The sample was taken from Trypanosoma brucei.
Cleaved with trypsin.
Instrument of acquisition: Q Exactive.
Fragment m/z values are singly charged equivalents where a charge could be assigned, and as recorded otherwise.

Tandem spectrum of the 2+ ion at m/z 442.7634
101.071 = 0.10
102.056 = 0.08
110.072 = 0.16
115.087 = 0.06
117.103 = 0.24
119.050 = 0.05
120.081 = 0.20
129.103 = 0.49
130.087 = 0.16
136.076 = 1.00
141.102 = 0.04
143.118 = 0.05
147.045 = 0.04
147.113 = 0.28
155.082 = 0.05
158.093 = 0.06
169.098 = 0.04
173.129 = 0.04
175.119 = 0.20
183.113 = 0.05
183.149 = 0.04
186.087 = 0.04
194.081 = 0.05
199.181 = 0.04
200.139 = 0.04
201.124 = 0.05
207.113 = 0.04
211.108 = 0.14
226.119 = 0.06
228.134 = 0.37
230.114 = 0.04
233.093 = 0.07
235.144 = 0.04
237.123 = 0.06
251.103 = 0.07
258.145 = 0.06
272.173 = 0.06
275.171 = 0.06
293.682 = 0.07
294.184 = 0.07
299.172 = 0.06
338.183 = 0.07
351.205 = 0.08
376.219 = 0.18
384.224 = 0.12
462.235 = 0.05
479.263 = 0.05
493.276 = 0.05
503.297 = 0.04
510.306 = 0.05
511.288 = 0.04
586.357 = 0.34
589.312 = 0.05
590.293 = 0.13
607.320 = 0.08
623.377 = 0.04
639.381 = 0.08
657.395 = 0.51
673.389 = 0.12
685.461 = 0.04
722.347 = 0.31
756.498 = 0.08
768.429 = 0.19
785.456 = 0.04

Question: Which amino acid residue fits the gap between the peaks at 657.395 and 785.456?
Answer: gap=128.061; residue=glutamine (Q); residue mass=128.059

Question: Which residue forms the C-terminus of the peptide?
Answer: That is lysine (K).

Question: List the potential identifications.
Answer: {"VQAPLTQK": "99%"}

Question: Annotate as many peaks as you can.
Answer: 147.11 = y1+, 275.17 = y2+, 376.22 = y3+, 586.36 = y5+, 293.68 = y5++, 657.40 = y6+, 785.46 = y7+, 228.13 = b2+, 299.17 = b3+, 129.10 = y1-H2O+, 130.09 = y1-NH3+, 258.15 = y2-NH3+, 639.38 = y6-H2O+, 768.43 = y7-NH3+, 384.22 = y7-H2O++, 211.11 = b2-NH3+, 200.14 = a2+, 101.07 = immonium Q

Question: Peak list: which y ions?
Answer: y1, y2, y3, y5, y6 and y7.

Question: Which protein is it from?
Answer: Proteasome subunit alpha type (Tb07.26A24.1040, Q57X58), residues 224 to 231.

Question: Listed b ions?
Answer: b2 and b3.

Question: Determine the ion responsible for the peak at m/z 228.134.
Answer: At m/z 228.134: b2+, corresponding to the first 2 residues (VQ), charge 1+.